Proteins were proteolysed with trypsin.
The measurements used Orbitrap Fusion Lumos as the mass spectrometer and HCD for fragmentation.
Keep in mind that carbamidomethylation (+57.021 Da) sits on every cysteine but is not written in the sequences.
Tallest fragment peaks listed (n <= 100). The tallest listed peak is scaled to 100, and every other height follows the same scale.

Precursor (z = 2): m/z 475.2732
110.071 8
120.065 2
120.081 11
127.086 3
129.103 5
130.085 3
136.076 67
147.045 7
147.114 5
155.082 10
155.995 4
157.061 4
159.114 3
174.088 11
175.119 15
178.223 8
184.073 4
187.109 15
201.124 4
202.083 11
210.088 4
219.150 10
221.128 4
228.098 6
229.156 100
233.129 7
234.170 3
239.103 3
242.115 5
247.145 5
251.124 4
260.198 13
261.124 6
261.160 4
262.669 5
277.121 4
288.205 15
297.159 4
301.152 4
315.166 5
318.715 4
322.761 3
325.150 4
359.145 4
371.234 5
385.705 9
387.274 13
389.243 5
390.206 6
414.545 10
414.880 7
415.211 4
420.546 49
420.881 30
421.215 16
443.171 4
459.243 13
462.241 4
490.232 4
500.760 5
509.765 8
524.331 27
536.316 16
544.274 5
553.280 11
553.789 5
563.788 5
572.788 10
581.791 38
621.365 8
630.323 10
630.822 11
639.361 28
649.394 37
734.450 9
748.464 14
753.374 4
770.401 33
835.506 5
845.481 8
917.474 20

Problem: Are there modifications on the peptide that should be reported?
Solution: Modifications to report: none.

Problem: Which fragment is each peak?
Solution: y_1 147.114; y_2 260.198; y_3 389.243; y_4 536.316; y_5 649.394; y_6 748.464; b_2 202.083; b_3 301.152; y_1-H2O 129.103; y_1-NH3 130.085; y_3-H2O 371.234; b_2-H2O 184.073; b_5-NH3 544.274; a_2 174.088; imm F 120.081

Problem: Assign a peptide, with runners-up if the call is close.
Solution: NSVLFELK
Reliability: 0.99
Competing matches: none